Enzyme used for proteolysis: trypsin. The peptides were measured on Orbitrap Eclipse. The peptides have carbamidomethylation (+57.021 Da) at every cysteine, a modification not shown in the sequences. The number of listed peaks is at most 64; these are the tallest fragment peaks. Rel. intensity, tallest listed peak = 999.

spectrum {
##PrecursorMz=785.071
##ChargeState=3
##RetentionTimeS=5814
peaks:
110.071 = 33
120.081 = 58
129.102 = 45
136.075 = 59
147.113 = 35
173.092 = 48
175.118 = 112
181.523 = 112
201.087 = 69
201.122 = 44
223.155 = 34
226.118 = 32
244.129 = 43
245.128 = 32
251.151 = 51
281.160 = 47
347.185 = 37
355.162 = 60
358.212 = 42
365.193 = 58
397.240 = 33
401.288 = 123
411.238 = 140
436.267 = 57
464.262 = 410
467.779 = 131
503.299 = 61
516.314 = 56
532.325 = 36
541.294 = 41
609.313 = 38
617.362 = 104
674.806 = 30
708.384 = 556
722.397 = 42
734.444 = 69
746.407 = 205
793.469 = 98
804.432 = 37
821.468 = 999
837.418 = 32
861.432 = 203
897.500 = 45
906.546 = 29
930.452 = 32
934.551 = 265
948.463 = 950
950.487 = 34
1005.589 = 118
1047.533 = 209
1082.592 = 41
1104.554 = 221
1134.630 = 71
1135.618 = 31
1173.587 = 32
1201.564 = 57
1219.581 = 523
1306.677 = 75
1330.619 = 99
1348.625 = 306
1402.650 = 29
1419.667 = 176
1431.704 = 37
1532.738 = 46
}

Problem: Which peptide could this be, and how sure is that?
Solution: {"HLNVPFIIAEN[+0.9840]GVSDETDLIR": "99%"}

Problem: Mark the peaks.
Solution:
821.468	b7
948.463	y8
708.384	b6
1219.581	y11
464.262	b4
1348.625	y12
934.551	b8
1104.554	y10
1047.533	y9
746.407	y6
861.432	y7
1419.667	y13
411.238	b7++
467.779	b8++
401.288	y3
1005.589	b9
175.118	y1
617.362	y5
1330.619	y12-H2O
793.469	a7
1306.677	b12
1134.630	b10
201.087	AE internal
503.299	b9++
365.193	b3
120.081	imm. F
436.267	a4
1201.564	y11-H2O
516.314	y4
251.151	b2
173.092	AE-CO internal
281.160	b5++
1532.738	y14
244.129	GVS internal
358.212	PFI internal
347.185	b3-H2O
223.155	a2
110.071	imm. H
930.452	y8-H2O
245.128	PF internal
226.118	GVS-H2O internal

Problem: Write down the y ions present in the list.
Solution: y1, y3, y4, y5, y6, y7, y8, y9, y10, y11, y12, y13 and y14.

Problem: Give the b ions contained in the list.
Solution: b2, b3, b4, b5, b6, b7, b8, b9, b10 and b12.

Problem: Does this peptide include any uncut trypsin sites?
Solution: Missed sites: 0.